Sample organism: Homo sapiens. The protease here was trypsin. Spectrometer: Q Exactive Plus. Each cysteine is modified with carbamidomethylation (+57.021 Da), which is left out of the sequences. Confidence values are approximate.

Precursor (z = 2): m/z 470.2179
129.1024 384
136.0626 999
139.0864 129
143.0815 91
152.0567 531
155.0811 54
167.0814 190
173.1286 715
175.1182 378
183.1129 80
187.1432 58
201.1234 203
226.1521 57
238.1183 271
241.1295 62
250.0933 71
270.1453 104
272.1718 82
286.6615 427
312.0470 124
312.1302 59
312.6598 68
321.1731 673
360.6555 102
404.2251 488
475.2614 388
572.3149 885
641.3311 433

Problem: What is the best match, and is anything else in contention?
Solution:
#1 SLS[+79.9663]PATQR, 99%

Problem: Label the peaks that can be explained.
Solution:
mz,ion
173.1286,a2
175.1182,y1
183.1129,b2-H2O
201.1234,b2
270.1453,b3-H3PO4
286.6615,y5++
321.1731,y6-H3PO4++
404.2251,y3
475.2614,y4
572.3149,y5
641.3311,y6-H3PO4

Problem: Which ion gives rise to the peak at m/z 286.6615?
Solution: m/z: 286.6615 | Ion: y5++ | Description: the last 5 residues (PATQR), charge 2+

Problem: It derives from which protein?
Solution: Leiomodin-1 (LMOD1, P29536), residues 553 to 560.

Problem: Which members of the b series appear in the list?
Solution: b2.

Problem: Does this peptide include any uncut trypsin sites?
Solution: No missed cleavages.